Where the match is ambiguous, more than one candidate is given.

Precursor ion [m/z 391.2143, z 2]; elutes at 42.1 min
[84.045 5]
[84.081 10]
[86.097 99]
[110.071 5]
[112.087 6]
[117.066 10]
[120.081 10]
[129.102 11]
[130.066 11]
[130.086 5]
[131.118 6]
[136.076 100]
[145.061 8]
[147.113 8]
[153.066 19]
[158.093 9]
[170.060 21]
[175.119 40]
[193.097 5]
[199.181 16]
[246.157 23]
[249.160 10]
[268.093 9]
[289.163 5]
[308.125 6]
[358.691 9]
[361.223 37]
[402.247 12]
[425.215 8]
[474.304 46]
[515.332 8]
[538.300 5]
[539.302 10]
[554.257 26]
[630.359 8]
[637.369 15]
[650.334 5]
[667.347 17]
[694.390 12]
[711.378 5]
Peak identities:
175.119,y1 +R
361.223,y3 +SV
474.304,y4 +I
637.369,y5 +Y
694.390,y6 +G
145.061,b2 +SG
308.125,b3 +Y
158.093,y1-NH3
117.066,a2
86.097,Imm-L/I
112.087,Imm-R-NH3
136.076,Imm-Y
Plausible peptides:
- SGYISVR (confidence 0.99)
PTMs: none; Intensity explained: 57%; Cleavages seen: 5 of 6; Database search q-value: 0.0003; Protein's organism: Bombyx mori

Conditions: Organism(s): Bombyx mori. The sample: material: whole animal; time: pupa, day 3 post-pupation; stage: pupa. Proteins were subjected to digestion with trypsin. Acquisition details: instrument Orbitrap Exploris 480, fragmentation HCD.